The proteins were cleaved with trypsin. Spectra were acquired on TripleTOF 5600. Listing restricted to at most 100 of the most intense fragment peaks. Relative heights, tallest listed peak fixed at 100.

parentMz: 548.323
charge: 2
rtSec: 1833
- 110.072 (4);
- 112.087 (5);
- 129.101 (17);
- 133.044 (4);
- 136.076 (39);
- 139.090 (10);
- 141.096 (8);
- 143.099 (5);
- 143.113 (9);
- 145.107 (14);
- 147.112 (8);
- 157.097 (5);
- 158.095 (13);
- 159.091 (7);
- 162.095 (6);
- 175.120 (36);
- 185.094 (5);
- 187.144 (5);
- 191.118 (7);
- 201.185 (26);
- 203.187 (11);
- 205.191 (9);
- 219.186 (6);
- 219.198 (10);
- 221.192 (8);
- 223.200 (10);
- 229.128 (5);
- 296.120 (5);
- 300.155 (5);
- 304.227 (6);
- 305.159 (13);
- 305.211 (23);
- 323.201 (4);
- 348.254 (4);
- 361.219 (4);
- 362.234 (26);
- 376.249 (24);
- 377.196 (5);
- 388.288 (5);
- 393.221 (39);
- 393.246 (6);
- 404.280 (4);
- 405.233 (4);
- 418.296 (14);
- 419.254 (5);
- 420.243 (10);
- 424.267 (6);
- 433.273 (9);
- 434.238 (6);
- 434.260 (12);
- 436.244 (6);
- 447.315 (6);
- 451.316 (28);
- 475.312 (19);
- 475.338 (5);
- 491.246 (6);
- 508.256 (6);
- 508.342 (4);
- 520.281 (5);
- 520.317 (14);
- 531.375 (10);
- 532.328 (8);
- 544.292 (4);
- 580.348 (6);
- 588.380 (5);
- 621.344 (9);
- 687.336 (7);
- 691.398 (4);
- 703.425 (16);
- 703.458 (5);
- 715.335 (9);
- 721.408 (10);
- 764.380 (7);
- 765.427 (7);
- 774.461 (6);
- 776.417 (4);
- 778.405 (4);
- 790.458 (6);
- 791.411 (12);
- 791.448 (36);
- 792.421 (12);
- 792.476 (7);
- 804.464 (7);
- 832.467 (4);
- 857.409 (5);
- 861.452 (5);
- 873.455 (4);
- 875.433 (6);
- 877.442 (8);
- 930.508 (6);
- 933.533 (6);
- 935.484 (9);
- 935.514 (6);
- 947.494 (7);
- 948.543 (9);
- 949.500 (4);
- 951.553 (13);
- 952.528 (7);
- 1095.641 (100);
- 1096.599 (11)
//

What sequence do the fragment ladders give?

Precursor: m/z 548.323; charge: 2+; neutral mass: 1094.631 Da.

y series, read from the C-terminus, starting from water plus a proton (19.018):
y1 175.120: +156.102 = R
y3 393.221: +218.101 = maybe A + F; order not shown
y4 508.256: +115.035 = D
y5 621.344: +113.088 = L/I
Whole peptide (MH+) minus the last y ion: 474.29 = maybe A + V, or G + L/I, after taking off the terminal +304.21; order not shown

From the N-terminus, the b series, with one proton (1.007) as its origin:
b1 376.249: +375.242 = A with the terminal +304.21
b2 475.312: +99.063 = V
b4 703.425: +228.113 = maybe D + L/I, or E + V, or M + P; order not shown
b5 774.461: +71.036 = A
Spacing between the final b ion and MH+ minus water: 303.17 = maybe F + R; order not shown

Between the cleavages of b 774.461 and y 175.120, by the precursor mass: 147.06 = F

Peptide match [iTRAQ8plex]-AVIDAFR; calc. mass 1094.639 Da. Telling L from I takes more than these masses.

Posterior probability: 0.99
Ion assignments: 175.120: y1, 393.221: y3, 508.256: y4, 621.344: y5, 376.249: b1, 475.312: b2, 703.425: b4, 774.461: b5, 158.095: y1-NH3, 305.159: y2-NH3, 348.254: a1, 447.315: a2, 1095.641: precursor, 112.087: imm(R-NH3), 305.211: whole tag